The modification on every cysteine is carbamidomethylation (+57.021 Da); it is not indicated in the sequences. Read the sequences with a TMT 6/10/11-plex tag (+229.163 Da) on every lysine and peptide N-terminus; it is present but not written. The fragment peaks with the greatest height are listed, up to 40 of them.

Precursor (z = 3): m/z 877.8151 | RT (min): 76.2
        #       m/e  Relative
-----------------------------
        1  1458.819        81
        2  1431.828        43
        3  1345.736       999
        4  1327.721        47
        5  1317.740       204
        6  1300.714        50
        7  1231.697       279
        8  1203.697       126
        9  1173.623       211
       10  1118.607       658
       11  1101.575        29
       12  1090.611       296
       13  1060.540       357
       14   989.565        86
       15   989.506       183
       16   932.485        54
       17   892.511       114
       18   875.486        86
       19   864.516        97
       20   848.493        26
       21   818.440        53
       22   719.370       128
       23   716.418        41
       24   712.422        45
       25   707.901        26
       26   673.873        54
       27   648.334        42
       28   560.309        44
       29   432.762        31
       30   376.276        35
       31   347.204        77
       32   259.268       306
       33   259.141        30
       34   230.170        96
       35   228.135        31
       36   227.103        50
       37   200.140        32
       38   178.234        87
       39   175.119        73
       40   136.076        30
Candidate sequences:
1. IRETYPELNIIAGNVATAEATR | 0.99
PTMs: only the fixed ones
Chemical formula: C112[13C]4H192N31[15N]O37
Precursor error: +0.2 ppm
Share of listed intensity explained: 86%
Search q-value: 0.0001
Order not fixed by the main ion series: I1-Y5, T17-E19, A20-T21
Identified fragments:
Y immonium: 136.076
y1+: 175.119
internal-LN-CO: 200.140
internal-PE: 227.103
internal-LN: 228.135
cleaved tag: 230.170
y2-NH3+: 259.141
y3+: 347.204
y6+: 648.334
b4-NH3+: 712.422
y7+: 719.370
y8+: 818.440
a5+: 864.516
b5-NH3+: 875.486
b5+: 892.511
y9+: 932.485
y10+: 989.506
b6+: 989.565
y11+: 1060.540
a7+: 1090.611
b7-NH3+: 1101.575
b7+: 1118.607
y12+: 1173.623
a8+: 1203.697
b8+: 1231.697
a9+: 1317.740
b9-H2O+: 1327.721
b9+: 1345.736
b10+: 1458.819

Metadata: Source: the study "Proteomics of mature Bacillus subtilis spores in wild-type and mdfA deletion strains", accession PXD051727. The sample analysed here came from Bacillus subtilis PY79. Recorded for this sample: strain: PY79; material: mature spores; extract: high pH reversed-phase peptide fraction; fraction: 4. Enzyme used for proteolysis: trypsin. The spectra were recorded on Orbitrap Fusion.